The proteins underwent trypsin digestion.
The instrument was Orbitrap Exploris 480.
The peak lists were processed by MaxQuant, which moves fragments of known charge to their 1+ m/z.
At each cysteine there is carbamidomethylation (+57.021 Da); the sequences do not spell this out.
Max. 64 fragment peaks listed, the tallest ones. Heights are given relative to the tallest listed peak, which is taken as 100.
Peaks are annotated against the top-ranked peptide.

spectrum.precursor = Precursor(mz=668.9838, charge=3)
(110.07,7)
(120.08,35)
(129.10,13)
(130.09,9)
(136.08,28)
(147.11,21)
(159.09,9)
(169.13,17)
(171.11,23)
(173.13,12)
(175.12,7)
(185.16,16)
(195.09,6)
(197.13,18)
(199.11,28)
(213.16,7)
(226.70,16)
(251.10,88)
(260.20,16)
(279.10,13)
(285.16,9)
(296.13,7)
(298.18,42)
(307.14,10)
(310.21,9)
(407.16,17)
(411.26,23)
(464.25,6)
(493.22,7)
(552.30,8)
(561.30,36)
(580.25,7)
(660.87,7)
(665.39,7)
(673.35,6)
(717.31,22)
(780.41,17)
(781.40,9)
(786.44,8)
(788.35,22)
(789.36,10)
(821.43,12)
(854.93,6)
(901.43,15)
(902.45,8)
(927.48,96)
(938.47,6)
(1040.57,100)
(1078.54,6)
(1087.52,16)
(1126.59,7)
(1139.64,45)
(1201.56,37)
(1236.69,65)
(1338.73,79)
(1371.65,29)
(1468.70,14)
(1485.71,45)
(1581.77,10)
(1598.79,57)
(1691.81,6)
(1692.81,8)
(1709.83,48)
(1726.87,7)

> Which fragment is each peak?
147.11: y1+
307.14: y2+
493.22: y3+
580.25: y4+
717.31: y5+
788.35: y6+
901.43: y7+
1087.52: y8+
1201.56: y9+
1371.65: y11+
1485.71: y12+
1598.79: y13+
1726.87: y14+
279.10: b2+
407.16: b3+
129.10: y1-H2O+
130.09: y1-NH3+
1468.70: y12-NH3+
1581.77: y13-NH3+
1709.83: y14-NH3+
854.93: y14-H2O++
251.10: a2+
285.16: int LNG
110.07: imm(H)
136.08: imm(Y)
159.09: imm(W)

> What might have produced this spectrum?
DYQLNGLNWLAHSWCK
Match probability: 99%
Runners-up: none

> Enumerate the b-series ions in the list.
b2 and b3.

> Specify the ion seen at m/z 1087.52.
That's y8+ at m/z 1087.52, in other words the last 8 residues (WLAHSWCK), charge 1+.